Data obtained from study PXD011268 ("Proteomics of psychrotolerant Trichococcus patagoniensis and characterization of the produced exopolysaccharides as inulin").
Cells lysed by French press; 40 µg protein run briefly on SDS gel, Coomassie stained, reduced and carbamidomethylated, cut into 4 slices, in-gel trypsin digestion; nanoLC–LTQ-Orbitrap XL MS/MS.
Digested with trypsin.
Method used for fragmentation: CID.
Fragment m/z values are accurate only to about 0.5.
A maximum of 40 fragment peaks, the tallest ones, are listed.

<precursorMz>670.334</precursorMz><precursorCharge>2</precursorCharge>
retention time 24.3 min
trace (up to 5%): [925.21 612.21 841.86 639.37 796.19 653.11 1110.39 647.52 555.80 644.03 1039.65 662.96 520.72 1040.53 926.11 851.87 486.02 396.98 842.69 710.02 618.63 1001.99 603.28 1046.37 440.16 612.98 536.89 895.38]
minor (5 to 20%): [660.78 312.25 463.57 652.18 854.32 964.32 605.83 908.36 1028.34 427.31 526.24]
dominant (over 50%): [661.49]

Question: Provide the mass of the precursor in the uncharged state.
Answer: 1338.653 Da, i.e. (m/z − 1.00728) × 2.

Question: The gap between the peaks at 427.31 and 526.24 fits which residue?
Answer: Here the gap is 98.93, a match for valine (V) with its residue mass of 99.07.

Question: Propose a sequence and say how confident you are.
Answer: EGIDASQLVDHR (secure, 99%)

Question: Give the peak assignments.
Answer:
| m/z | ion |
|---|---|
| 312.25 | y2 |
| 427.31 | y3 |
| 526.24 | y4 |
| 639.37 | y5 |
| 854.32 | y7 |
| 463.57 | y8++ |
| 520.72 | y9++ |
| 605.83 | y11++ |
| 486.02 | b5 |
| 1028.34 | b10 |
| 908.36 | y8-NH3 |
| 895.38 | b9-H2O |
| 661.49 | precursor-H2O++ |

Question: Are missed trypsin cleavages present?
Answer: Zero missed sites.